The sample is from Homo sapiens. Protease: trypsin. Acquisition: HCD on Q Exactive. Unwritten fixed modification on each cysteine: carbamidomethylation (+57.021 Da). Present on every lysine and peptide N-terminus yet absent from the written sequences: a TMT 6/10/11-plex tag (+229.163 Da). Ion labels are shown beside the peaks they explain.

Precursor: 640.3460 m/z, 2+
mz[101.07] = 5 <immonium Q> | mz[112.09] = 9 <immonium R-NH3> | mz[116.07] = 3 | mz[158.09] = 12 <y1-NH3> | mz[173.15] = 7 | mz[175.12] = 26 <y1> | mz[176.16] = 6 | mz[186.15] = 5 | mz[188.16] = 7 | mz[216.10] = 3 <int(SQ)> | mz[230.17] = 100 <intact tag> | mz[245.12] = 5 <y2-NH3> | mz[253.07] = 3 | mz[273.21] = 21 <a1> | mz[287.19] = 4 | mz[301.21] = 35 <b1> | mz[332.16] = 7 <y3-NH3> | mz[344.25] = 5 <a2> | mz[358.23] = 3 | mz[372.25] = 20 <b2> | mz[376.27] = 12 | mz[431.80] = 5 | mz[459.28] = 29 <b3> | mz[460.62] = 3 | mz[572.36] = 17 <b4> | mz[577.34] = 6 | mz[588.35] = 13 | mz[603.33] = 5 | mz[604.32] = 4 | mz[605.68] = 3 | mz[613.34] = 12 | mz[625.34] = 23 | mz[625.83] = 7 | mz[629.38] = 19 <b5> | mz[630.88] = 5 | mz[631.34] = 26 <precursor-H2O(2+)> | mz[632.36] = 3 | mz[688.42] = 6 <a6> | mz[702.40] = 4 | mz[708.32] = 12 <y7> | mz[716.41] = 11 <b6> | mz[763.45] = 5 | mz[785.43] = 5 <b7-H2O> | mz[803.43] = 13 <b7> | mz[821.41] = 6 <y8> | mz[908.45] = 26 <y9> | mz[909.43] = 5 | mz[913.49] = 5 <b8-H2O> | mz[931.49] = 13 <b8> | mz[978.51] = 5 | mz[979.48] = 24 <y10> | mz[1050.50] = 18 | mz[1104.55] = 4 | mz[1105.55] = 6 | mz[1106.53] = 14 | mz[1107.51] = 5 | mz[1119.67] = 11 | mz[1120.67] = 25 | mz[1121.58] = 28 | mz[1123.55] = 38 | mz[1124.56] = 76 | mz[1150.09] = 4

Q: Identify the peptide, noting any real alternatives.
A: AASLGSSQSSR
Reliability: secure

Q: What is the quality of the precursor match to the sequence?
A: The error is +3.4 ppm, given a calculated m/z of 640.3438.